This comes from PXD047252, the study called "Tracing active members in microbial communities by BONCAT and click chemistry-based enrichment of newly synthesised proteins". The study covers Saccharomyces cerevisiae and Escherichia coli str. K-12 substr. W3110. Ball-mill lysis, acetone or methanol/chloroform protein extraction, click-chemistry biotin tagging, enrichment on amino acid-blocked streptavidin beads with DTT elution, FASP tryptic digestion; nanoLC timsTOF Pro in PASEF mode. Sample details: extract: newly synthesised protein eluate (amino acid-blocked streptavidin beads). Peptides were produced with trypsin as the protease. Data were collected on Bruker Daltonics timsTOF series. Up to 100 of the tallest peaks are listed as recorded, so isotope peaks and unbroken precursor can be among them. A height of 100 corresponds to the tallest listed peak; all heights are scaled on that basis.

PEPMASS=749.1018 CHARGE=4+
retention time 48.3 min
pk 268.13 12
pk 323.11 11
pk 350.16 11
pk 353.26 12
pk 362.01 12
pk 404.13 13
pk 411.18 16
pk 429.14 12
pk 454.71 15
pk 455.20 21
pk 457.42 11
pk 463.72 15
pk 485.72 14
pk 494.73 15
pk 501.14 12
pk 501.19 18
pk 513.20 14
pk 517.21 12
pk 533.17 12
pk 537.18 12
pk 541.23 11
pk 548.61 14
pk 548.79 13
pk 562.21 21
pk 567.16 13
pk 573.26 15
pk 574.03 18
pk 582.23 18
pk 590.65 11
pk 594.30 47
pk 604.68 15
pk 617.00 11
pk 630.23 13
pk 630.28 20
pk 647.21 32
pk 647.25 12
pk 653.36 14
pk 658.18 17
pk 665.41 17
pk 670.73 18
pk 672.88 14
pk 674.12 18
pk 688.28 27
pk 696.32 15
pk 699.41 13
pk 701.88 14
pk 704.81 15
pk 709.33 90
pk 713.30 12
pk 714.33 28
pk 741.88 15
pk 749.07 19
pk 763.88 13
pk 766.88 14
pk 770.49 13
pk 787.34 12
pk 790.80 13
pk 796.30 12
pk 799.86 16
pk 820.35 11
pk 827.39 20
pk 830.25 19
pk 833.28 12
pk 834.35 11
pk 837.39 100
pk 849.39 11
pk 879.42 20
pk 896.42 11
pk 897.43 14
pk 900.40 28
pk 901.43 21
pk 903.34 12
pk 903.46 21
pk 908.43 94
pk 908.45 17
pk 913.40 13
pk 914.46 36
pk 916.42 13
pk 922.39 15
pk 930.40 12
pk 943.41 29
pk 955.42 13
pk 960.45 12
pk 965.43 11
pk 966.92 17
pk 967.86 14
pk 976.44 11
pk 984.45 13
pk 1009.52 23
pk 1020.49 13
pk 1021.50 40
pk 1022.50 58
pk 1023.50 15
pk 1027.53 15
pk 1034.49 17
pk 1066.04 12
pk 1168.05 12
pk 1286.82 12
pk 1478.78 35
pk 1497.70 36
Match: LLSPSTADEIWNEC[Carbamidomethyl]NELLAQDNFSAR
ID confidence: highly likely, 90%
Lower-ranked matches: none
Mods: carbamidomethylation on C14; Theoretical neutral mass: 2992.3873 Da; Explained intensity: 27%; Measured neutral mass: 2992.378 Da; Order taken from the database: L1-E9, W11-L17, N22-R26
Fragment assignments:
* 594.30 = y5
* 709.33 = y6
* 837.39 = y7
* 908.43 = y8
* 454.71 = y8^2
* 1021.50 = y9
* 914.46 = b9
* 1027.53 = b10
* 820.35 = y7-NH3
* 896.42 = b9-H2O
* 1009.52 = b10-H2O
* 404.13 = internal-NEC[Carbamidomethyl]
* 517.21 = internal-C[Carbamidomethyl]NEL
* 533.17 = internal-EC[Carbamidomethyl]NE